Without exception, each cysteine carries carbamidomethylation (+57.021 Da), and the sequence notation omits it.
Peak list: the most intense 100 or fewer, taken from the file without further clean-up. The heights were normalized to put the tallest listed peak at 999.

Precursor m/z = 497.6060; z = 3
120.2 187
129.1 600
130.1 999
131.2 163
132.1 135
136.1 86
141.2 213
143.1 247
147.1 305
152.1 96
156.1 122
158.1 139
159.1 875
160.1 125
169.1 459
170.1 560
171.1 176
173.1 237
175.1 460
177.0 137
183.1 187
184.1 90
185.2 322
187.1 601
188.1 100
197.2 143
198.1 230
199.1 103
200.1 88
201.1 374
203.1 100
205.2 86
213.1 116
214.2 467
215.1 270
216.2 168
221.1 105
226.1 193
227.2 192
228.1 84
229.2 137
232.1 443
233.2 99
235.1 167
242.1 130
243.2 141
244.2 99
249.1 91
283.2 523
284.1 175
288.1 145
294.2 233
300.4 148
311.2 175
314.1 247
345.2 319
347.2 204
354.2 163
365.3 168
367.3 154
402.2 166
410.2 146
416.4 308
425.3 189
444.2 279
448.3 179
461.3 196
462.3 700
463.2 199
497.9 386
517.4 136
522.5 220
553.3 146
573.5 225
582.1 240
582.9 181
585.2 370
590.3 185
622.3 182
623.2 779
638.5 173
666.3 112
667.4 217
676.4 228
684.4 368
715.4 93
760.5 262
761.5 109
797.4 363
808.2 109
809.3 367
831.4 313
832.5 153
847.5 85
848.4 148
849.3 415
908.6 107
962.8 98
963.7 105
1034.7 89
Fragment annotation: 147.1 (y1 +K); 294.2 (y2 +F); 365.3 (y3 +A); 462.3 (y4 +P); 590.3 (y5 +K); 760.5 (y7 +GI); 831.4 (y8 +A); 416.4 (y8^2); 517.4 (y10^2 +AM); 582.1 (y11^2 +E); 638.5 (y12^2 +I); 129.1 (y1-18); 198.1 (b3-18); 311.2 (b4-18); 120.2 (imm(F)); 463.2 (y4 13C); 761.5 (y7 13C); 832.5 (y8 13C)
Best candidate: GGTIEAMAGIKPAFK, almost certain
PTMs: none
Molecular formula: C67H111N17O19S
Share of listed intensity explained: 20%
Cleavages seen: 10 of 14
Neutral mass: 1489.796 Da
Order taken from the database: G1-T3, A6-M7, G9-I10

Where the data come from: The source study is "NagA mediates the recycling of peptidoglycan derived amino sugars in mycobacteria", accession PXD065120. Derived from Mycolicibacterium smegmatis. Proteins were digested with trypsin. For these measurements the instrument was Orbitrap Fusion. Fragments were measured at unit resolution, so match them within 0.5 m/z.